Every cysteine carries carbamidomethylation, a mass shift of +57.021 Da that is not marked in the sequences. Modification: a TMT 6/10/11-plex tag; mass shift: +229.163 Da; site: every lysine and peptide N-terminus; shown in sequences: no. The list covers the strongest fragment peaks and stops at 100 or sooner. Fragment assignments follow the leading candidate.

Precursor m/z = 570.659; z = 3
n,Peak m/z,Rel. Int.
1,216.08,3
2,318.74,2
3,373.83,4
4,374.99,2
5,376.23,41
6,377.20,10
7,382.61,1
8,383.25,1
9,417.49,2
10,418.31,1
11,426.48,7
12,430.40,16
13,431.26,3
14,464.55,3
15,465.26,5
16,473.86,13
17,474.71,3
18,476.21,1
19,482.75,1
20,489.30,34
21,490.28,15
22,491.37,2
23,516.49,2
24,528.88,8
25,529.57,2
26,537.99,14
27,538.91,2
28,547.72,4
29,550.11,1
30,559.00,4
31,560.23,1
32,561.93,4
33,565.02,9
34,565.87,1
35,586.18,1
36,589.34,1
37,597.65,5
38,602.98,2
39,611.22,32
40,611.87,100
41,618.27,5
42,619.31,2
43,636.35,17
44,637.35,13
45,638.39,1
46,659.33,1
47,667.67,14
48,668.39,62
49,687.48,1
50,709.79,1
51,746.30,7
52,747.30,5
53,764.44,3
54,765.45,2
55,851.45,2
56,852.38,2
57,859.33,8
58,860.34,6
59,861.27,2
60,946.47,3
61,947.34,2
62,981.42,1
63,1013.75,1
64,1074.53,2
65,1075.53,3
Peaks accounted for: 376.23 = y1; 489.30 = y2; 636.35 = y3; 764.44 = y4; 851.45 = y5; 426.48 = y5++; 618.27 = b3; 746.30 = b4; 859.33 = b5; 430.40 = b5++; 946.47 = b6; 1074.53 = b7; 528.88 = b7-H2O++; 473.86 = b6++ or y6-H2O++; 537.99 = b7++ or y7-H2O++; 611.22 = b8++ or y8++; 667.67 = b9++ or y9-H2O++; 565.02 = precursor-H2O+++; 377.20 = y1 M+1; 619.31 = b3 M+1; 947.34 = b6 M+1
Best candidate: QMEQISQFLK
How sure: almost certain, 99%
PTMs: only the fixed ones
Elemental formula: C71[13C]8H130N16[15N]2O21S
Calculated monoisotopic mass: 1708.9588 Da
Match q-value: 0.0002
Observed mass: 1708.955 Da
Residues the ladder does not order: Q1-E3

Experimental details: The sample was taken from Homo sapiens. Cleavage enzyme: trypsin. Setup: Orbitrap Fusion, CID. Fragments were measured at unit resolution, so match them within 0.5 m/z.